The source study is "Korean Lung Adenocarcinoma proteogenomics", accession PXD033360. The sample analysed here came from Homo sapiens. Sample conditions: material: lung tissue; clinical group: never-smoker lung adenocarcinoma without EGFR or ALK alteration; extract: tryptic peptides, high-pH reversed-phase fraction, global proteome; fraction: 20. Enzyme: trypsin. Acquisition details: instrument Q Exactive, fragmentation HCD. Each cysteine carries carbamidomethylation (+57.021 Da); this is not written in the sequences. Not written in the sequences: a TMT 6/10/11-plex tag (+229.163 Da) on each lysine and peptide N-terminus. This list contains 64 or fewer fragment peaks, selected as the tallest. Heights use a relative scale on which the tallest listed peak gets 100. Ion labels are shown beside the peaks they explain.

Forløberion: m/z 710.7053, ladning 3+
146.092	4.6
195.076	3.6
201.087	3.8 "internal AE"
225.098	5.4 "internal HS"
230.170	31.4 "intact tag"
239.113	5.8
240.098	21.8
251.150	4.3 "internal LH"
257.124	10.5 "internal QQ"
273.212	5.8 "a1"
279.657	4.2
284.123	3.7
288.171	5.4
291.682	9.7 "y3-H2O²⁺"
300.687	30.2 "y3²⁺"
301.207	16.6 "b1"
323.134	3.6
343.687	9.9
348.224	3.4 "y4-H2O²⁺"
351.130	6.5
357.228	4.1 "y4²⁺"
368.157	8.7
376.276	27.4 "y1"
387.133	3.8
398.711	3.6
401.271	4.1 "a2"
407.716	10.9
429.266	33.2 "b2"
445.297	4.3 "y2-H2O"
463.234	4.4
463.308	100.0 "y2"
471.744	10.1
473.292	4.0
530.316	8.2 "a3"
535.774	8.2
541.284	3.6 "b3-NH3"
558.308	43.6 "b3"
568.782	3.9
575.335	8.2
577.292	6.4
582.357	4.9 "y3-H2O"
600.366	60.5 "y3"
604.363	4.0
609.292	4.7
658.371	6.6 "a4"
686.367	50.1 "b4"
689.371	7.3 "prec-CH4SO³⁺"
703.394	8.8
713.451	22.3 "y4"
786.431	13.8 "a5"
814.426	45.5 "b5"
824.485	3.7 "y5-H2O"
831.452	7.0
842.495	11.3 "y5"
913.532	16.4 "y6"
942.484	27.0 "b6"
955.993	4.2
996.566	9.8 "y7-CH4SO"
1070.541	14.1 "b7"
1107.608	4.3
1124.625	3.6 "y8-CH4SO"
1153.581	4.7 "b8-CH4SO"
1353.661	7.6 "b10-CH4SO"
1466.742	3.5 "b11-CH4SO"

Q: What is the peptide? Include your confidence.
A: AQEQQQQM(ox)AELHSK
How sure: very strong

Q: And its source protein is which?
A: Ribosome-binding protein 1 (RRBP1, Q9P2E9), residues 908 to 921.

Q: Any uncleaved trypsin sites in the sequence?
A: No site was missed.

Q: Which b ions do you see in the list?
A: b1, b2, b3, b4, b5, b6 and b7.